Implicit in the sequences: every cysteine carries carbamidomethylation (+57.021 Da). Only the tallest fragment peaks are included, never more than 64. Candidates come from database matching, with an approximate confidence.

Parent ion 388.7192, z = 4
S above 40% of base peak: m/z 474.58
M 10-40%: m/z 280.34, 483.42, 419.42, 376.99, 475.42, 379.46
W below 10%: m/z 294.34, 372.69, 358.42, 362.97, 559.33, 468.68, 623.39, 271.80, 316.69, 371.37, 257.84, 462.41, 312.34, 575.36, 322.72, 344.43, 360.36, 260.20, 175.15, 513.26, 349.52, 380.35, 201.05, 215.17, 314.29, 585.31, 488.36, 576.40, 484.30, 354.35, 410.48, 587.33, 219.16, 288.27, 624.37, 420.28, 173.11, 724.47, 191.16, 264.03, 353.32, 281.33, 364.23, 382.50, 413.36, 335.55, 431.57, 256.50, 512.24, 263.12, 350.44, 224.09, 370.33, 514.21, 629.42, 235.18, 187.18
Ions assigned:
y8++ 483.42
y7++ 419.42
b5++ 294.34
b6++ 358.42
y6++ 362.97
y5 623.39
b5 587.33
y5 iso1 624.37
Leading candidate: MKDVLQITPHEIK
Certainty: confident, 99%
PTMs: none
Mass error: -0.9 ppm
Bonds covered: 4 of 12
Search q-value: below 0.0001
Observed mass: 1550.848 Da

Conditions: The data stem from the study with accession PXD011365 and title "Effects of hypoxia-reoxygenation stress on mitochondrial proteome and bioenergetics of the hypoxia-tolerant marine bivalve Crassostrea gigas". Species of origin: Magallana gigas. Sample details: material: gill mitochondria; extract: phosphoprotein-enriched mitochondrial proteins. For digestion, trypsin was used. Fragments were measured at unit resolution, so match them within 0.5 m/z.